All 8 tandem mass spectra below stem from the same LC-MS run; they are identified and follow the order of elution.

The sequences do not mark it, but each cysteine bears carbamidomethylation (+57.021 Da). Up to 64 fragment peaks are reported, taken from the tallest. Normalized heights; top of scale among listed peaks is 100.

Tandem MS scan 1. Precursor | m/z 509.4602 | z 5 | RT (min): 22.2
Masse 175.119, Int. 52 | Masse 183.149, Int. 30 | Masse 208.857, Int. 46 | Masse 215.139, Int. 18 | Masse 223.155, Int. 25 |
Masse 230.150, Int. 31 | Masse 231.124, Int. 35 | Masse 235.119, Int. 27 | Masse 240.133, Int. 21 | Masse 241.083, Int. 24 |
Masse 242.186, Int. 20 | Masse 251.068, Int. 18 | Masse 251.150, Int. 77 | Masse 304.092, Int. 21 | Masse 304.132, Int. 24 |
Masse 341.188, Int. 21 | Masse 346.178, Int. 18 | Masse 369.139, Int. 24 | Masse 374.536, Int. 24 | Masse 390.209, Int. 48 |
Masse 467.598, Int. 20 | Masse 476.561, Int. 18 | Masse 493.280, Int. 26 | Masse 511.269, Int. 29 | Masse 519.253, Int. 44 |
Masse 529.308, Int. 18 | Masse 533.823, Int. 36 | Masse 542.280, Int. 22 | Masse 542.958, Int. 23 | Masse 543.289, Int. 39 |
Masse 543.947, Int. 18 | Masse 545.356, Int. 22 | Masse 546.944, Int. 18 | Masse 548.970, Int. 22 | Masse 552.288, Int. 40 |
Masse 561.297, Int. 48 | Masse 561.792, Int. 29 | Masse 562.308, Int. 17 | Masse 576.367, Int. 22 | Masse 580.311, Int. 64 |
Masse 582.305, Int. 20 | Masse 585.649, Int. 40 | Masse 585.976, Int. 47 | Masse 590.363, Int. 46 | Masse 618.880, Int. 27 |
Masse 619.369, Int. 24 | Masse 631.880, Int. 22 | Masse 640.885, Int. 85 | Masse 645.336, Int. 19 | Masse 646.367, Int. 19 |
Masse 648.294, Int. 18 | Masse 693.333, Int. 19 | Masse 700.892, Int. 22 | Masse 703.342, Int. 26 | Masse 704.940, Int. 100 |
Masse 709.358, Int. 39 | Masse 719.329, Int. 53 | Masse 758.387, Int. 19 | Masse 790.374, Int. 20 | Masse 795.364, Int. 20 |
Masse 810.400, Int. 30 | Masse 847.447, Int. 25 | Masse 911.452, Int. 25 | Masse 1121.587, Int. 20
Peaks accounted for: 719.329 is y6 | 175.119 is y1 | 390.209 is y3 | 519.253 is y4 | 552.288 is b14+++ | 242.186 is b2 | 795.364 is y14++ | 790.374 is y7 | 648.294 is y5
Sequence: KIFSPHLEPPAHYHPAAEESQR picked at isotope +2
Confidence: highly likely

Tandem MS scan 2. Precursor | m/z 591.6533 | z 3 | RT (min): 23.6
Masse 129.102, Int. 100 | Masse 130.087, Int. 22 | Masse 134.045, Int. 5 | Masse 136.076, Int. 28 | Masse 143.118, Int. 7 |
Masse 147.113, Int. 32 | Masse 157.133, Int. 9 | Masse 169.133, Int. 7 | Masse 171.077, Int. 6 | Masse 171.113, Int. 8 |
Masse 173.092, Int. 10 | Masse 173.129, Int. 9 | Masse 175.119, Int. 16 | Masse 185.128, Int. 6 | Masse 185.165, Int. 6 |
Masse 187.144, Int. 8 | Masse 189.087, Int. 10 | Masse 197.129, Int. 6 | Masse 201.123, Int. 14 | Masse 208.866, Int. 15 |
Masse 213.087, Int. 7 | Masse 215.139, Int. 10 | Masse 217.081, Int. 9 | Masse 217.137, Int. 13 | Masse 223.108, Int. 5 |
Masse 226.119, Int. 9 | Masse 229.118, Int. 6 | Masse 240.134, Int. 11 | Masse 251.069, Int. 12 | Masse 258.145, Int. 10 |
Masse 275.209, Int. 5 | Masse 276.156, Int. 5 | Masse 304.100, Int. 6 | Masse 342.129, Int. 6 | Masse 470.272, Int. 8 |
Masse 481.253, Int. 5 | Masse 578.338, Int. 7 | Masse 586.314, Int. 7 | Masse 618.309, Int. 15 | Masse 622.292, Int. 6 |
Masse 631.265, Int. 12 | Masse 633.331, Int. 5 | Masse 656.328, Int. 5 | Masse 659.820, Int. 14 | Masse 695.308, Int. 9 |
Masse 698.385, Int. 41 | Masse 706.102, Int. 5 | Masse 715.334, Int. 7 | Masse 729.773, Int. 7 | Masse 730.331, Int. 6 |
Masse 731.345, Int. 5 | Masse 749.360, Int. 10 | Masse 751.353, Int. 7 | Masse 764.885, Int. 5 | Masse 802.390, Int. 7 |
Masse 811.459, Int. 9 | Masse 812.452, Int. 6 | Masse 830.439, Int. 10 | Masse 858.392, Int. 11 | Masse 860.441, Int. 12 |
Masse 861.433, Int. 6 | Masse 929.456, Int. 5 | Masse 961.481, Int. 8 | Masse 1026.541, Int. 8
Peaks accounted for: 129.102 is y1-H2O | 698.385 is b6 | 147.113 is y1 | 130.087 is y1-NH3 | 618.309 is y5 | 860.441 is y7 | 258.145 is y2-H2O | 811.459 is b7 | 470.272 is b4 | 1026.541 is b9 | 961.481 is y8 | 276.156 is y2 | 481.253 is y8++
Sequence: RIAELDITNKVNEEK picked at isotope +1
Confidence: highly likely

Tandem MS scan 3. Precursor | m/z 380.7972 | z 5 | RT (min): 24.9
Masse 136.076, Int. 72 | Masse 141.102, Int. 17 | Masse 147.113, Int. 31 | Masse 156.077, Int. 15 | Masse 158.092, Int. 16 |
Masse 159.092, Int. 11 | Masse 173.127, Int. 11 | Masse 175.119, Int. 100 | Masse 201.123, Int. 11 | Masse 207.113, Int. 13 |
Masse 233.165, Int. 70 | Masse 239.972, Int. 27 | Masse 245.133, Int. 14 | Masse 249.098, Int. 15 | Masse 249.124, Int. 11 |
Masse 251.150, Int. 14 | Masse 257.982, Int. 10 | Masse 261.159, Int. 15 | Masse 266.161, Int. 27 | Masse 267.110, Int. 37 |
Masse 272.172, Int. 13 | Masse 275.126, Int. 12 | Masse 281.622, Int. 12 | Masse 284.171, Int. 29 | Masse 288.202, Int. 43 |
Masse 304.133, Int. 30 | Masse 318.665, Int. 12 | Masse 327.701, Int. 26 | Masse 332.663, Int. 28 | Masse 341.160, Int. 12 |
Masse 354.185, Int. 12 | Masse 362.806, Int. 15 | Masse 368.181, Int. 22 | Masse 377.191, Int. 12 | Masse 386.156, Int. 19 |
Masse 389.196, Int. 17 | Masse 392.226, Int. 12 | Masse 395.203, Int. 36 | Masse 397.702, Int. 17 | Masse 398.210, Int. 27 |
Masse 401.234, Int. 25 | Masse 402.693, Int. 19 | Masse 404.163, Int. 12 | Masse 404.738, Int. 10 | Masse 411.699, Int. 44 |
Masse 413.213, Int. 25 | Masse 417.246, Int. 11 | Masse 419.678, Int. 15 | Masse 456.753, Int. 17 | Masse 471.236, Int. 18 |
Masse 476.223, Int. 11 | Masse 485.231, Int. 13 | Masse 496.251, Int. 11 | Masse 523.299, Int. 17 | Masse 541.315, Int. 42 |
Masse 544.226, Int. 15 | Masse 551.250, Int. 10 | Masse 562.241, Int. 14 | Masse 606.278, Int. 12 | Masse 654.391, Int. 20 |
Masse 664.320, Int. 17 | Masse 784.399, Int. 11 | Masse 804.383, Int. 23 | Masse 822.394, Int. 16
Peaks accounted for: 233.165 is a2 | 411.699 is b7++ | 541.315 is y4 | 267.110 is int(HE) | 395.203 is y3-H2O | 147.113 is y1 | 284.171 is y2 | 332.663 is b5++ | 266.161 is y2-H2O | 327.701 is y5++ | 413.213 is y3 | 401.234 is y6++ | 804.383 is b7-H2O | 368.181 is b6++ | 654.391 is y5 | 402.693 is b7-H2O++ | 523.299 is y4-H2O | 664.320 is b5 | 456.753 is y7-H2O++ | 822.394 is b7 | 261.159 is b2 | 249.098 is int(HE-H2O) | 251.150 is int(LH) | 485.231 is b8++ | 207.113 is y3++ | 377.191 is parent-NH3^5 | 392.226 is y6-H2O++ | 476.223 is b8-H2O++ | 496.251 is b12+++
Sequence: FLHEHASFEFLKEHK picked at isotope +1
Confidence: almost certain

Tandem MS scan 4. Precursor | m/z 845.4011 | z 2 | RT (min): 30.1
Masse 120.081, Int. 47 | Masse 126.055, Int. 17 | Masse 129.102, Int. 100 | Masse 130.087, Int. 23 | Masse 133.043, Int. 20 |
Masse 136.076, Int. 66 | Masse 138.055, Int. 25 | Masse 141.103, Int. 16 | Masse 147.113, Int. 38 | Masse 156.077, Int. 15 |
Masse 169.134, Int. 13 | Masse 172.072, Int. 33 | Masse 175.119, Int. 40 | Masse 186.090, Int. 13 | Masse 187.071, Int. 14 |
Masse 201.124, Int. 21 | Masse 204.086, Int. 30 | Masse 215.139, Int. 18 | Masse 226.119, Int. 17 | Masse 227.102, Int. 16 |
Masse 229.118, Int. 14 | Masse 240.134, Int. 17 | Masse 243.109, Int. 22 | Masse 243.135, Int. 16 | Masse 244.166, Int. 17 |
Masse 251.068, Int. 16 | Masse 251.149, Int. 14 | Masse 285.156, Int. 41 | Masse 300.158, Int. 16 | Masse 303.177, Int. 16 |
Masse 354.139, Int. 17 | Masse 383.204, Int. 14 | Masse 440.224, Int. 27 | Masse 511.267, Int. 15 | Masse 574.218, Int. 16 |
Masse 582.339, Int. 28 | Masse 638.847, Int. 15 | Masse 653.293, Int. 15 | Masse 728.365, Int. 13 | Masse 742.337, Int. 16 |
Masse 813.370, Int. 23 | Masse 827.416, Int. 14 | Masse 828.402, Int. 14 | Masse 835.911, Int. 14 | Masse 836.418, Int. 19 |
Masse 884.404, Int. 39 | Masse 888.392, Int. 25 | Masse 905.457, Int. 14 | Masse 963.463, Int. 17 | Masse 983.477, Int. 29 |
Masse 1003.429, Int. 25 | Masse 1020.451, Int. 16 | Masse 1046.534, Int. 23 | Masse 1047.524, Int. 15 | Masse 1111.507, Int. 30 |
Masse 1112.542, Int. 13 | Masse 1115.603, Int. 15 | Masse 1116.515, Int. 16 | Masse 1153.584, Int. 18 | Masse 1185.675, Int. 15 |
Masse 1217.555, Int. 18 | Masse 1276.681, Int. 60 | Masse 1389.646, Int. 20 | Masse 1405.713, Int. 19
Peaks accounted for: 175.119 is y1 | 1003.429 is y8 | 888.392 is y7 | 133.043 is immonium C(cam) | 1389.646 is y12 | 836.418 is parent-H2O++ 13C | 1217.555 is y10 | 1116.515 is y9 | 383.204 is b3-H2O | 835.911 is parent-H2O++ | 728.365 is y6
Sequence: LWTATLDCPNNEVR picked at isotope +1
Confidence: highly likely

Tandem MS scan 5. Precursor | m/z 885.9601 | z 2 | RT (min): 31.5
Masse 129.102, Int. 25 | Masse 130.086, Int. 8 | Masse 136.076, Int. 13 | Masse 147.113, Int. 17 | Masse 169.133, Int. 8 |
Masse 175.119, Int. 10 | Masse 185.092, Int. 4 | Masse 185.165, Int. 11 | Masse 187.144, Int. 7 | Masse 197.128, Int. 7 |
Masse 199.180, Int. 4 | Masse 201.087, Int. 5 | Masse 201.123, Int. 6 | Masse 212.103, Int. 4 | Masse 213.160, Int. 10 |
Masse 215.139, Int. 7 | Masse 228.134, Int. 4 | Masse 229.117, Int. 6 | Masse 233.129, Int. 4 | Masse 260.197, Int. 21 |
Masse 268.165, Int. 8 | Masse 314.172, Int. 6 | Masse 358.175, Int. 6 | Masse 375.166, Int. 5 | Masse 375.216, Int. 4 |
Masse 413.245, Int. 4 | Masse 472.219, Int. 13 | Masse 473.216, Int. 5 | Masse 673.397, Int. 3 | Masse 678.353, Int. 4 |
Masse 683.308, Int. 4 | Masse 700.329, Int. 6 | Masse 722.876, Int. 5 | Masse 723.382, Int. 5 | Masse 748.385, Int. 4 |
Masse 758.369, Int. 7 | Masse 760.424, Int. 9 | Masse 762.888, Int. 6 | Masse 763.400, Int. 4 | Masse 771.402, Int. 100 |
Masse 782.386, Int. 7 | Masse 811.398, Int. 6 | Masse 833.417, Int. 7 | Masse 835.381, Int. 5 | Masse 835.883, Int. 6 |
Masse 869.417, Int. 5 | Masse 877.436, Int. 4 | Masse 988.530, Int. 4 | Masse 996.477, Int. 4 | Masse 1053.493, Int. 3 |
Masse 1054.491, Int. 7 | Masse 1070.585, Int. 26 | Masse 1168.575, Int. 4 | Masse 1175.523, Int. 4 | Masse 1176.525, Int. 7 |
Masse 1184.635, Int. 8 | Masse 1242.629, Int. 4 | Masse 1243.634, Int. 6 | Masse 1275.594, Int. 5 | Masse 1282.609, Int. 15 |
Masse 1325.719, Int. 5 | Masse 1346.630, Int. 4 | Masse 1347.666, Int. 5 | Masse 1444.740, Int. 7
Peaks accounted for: 771.402 is y14++ | 1070.585 is y10 | 129.102 is y1-H2O | 260.197 is y2 | 147.113 is y1 | 1282.609 is b12 | 136.076 is immonium Y | 472.219 is int(PPYN) | 760.424 is y7 | 1184.635 is y11 | 130.086 is y1-NH3 | 1444.740 is y13 | 201.123 is a2 | 762.888 is y14-NH3++ | 229.117 is b2 | 700.329 is b6 | 358.175 is int(PPY) | 375.166 is int(PYN) | 723.382 is y13++ 13C | 722.876 is y13++ | 212.103 is int(NP) | 683.308 is b6-NH3
Sequence: IDPPYNPNVSGQLDLK picked at isotope +1
Confidence: almost certain

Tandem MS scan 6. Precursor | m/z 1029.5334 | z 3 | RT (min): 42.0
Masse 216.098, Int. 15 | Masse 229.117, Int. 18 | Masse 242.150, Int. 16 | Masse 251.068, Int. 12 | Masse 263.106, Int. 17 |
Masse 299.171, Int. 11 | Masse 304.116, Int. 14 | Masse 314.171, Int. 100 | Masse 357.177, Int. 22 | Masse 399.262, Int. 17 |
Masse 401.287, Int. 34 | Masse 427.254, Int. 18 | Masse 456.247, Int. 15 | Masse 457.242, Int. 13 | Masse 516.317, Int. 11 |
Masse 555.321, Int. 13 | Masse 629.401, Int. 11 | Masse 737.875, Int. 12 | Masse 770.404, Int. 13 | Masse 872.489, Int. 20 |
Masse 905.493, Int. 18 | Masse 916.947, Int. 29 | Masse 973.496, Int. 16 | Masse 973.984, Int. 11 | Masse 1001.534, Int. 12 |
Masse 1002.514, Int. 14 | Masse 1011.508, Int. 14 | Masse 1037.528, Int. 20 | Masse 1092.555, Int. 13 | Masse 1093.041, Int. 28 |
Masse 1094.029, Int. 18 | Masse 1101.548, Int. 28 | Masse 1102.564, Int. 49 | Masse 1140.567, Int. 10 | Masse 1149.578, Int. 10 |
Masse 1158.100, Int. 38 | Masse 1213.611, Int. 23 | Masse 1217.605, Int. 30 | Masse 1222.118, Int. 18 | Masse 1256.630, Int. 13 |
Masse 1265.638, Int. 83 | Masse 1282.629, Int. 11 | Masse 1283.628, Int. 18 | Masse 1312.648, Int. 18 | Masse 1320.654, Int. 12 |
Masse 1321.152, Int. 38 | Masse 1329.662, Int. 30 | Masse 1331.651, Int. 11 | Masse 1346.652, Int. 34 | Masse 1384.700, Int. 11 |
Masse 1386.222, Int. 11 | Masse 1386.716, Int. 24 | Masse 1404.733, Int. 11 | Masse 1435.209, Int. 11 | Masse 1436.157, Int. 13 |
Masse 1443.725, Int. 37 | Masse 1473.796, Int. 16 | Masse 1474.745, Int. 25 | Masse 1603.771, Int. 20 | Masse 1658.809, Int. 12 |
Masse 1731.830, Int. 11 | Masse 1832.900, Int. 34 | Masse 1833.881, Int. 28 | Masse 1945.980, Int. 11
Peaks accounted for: 314.171 is b3 | 1265.638 is y21++ | 1102.564 is y9 | 1321.152 is y22-NH3++ | 1158.100 is y19++ | 1443.725 is y24++ | 1346.652 is y11 | 1832.900 is y15 | 401.287 is y3 | 1217.605 is y10 | 1329.662 is y22++ | 916.947 is y15++ | 1101.548 is y18++ | 1093.041 is y18-NH3++ | 1474.745 is y12 | 1386.716 is y23++ 13C | 1213.611 is y20-NH3++ | 357.177 is int(DLQ) | 1603.771 is y13 | 872.489 is y7 | 1037.528 is y17++ | 229.117 is int(DL) | 1222.118 is y20++ | 427.254 is b4 | 399.262 is a4 | 973.496 is y16++ | 242.150 is int(LQ) | 456.247 is int(VDLQ) | 216.098 is int(QS) | 555.321 is b5 | 1092.555 is y18-H2O++ | 457.242 is int(LQSQ) | 770.404 is b7 | 1256.630 is y21-H2O++ | 1001.534 is y8 | 737.875 is y12++ | 1320.654 is y22-H2O++ | 1386.222 is y23++ | 516.317 is y4 | 1731.830 is y14 | 1435.209 is y24-NH3++ | 629.401 is y5 | 1945.980 is y16 | 1149.578 is y19-NH3++
Sequence: VVDLQSQLQQITQEKEDTENELDLIR picked at isotope +2
Confidence: almost certain

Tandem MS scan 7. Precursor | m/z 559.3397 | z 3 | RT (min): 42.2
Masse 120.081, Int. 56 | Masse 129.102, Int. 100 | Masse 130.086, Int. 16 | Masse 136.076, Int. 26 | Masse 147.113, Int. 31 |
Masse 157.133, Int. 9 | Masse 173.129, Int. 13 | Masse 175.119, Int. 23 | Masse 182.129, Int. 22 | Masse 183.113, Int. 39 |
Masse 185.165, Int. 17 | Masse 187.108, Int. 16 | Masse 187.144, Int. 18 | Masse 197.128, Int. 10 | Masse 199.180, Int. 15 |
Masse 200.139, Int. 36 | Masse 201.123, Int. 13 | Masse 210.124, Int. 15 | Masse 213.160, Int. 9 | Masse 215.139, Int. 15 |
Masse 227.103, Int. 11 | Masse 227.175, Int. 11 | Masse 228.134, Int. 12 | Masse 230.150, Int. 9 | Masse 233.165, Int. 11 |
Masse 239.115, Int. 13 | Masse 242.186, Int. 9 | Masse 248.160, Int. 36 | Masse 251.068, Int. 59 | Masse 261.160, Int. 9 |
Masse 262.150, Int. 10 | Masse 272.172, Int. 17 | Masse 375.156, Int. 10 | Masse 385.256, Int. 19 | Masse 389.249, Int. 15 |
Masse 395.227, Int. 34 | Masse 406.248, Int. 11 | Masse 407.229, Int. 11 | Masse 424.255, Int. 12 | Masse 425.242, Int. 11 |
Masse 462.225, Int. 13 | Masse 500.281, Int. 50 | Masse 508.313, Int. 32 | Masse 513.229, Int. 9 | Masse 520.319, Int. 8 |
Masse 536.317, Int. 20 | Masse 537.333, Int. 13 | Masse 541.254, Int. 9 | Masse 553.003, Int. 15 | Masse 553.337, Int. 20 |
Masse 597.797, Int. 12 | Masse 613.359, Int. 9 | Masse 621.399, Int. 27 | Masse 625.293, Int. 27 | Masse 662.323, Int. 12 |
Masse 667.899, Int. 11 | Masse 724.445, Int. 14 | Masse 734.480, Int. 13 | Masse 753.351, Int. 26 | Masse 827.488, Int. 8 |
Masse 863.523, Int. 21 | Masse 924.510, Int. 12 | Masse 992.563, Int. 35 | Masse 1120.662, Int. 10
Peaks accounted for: 129.102 is y1-H2O | 120.081 is immonium F | 200.139 is a2 | 248.160 is y2 | 992.563 is y8 | 395.227 is y3 | 508.313 is y4 | 147.113 is y1 | 621.399 is y5 | 863.523 is y7 | 553.337 is parent-H2O+++ 13C | 130.086 is y1-NH3 | 553.003 is parent-H2O+++ | 210.124 is b2-H2O | 724.445 is y12++ | 734.480 is y6 | 924.510 is b8-NH3 | 228.134 is b2 | 424.255 is b4-H2O | 667.899 is y11++ | 425.242 is b4-NH3 | 1120.662 is y9 | 230.150 is y2-H2O
Sequence: QVLTLKEELLLFTK picked at isotope +1
Confidence: almost certain

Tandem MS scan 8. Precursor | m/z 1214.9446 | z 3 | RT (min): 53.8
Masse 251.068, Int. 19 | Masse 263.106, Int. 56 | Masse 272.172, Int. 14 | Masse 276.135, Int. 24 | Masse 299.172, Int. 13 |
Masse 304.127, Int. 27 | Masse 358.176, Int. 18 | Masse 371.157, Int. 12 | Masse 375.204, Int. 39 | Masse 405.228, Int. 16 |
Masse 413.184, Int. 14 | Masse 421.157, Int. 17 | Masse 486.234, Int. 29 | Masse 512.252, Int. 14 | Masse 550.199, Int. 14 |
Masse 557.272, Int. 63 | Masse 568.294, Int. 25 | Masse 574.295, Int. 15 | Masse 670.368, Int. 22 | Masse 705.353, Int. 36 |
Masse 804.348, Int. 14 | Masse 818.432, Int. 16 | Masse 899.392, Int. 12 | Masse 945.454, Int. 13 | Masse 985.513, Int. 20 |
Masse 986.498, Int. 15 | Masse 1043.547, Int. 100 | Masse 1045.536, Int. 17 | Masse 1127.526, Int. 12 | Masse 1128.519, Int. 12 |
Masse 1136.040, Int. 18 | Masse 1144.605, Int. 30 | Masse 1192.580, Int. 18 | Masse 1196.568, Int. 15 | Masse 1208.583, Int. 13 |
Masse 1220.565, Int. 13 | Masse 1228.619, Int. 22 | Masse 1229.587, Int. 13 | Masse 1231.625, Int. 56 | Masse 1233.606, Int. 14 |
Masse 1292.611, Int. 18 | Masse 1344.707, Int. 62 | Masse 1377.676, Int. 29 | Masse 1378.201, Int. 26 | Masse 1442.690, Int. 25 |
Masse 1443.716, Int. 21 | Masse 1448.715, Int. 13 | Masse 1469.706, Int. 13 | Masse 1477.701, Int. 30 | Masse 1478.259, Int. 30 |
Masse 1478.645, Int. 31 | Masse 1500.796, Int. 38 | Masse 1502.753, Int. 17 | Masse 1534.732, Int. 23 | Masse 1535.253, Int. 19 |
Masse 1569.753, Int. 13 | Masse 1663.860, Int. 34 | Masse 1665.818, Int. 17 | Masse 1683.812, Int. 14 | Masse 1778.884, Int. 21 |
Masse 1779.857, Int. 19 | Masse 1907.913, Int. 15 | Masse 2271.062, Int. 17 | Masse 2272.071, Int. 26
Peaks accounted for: 1043.547 is y8 | 557.272 is b5-NH3 | 1344.707 is y11 | 1231.625 is y10 | 375.204 is b3 | 1500.796 is y13 | 705.353 is y5 | 1663.860 is y14 | 1144.605 is y9 | 1477.701 is y27++ | 486.234 is b4-NH3 | 1377.676 is y25++ | 2272.071 is y20 13C | 568.294 is y4 | 276.135 is b2 | 670.368 is b6-NH3 | 1778.884 is y15 | 1292.611 is y23++ | 358.176 is b3-NH3 | 1192.580 is y21++ | 1136.040 is y20++ | 2271.062 is y20 | 818.432 is y6 | 405.228 is y3 | 574.295 is b5 | 1208.583 is parent-NH3+++ | 299.172 is int(VQA) | 945.454 is y16-NH3++ | 1569.753 is y29++ | 1127.526 is y20-NH3++
Sequence: QFVQALAEGIEALGGSYQDYGVLSTPQLHYMVR picked at isotope +2
Confidence: almost certain

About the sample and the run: The material is from Pocillopora acuta. Pools of 10 larvae extracted with TFA and neutralised with Tris, reduced (TCEP), alkylated (chloroacetamide), trypsin-digested and C18-desalted. NanoLC on CSH C18 with a 45 min gradient, Q Exactive HF, positive ESI, Top20 DDA. Recorded for this sample: material: whole larvae (pool of 10); time: planula larva. The enzyme used for digestion was trypsin. Spectra were acquired by HCD fragmentation; the instrument was Q Exactive HF.